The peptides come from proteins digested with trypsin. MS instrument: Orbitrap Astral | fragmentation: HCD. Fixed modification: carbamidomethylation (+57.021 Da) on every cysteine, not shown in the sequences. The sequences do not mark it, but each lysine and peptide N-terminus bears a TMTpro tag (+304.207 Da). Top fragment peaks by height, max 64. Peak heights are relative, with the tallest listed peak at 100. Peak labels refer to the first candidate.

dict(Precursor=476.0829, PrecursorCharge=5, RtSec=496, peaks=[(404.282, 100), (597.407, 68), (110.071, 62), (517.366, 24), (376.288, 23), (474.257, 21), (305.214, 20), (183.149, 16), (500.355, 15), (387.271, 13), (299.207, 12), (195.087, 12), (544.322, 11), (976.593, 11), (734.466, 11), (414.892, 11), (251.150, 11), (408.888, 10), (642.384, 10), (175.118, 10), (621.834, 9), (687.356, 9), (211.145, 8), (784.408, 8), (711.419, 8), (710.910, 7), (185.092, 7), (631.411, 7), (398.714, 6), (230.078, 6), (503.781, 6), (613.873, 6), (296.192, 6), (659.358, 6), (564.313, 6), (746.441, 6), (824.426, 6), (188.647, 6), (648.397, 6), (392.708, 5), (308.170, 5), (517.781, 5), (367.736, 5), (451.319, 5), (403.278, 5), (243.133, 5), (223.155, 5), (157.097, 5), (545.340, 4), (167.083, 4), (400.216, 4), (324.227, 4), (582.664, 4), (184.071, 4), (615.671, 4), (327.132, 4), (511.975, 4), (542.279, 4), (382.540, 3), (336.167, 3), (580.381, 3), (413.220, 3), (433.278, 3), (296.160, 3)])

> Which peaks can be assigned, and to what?
y1 +R 175.118
y3 +LV 387.271
y4 +L 500.355
y5 +P 597.407
y5 2+ 299.207
y6 +H 734.466
y6 2+ 367.736
y8 +EL 976.593
y9 2+ +I 545.340
y10 2+ +H 613.873
y11 2+ +G 642.384
y12 2+ +H 710.910
y13 3+ +I 511.975
y14 3+ +P 544.322
y15 3+ +D 582.664
b1 +V 404.282
b2 +I 517.366
b3 +N 631.411
b4 +D 746.441
y5-NH3 580.381
a1 376.288
PI-CO internal 183.149
HG internal 195.087
PI internal 211.145
IH-CO internal 223.155
ND internal 230.078
IE internal 243.133
IH internal 251.150
IHG internal 308.170
PLL internal 324.227
NDP internal 327.132
PIHGH internal 542.279
imm(H) 110.071
cleaved tag 305.214

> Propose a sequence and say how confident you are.
VINDPIHGHIELHPLLVR
Estimated probability: 99%

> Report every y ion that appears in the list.
y1, y3, y4, y5, y6, y8, y9, y10, y11, y12, y13, y14 and y15.

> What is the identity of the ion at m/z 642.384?
Assignment for m/z 642.384: y11 2+, i.e. the last 11 residues (GHIELHPLLVR), charge 2+.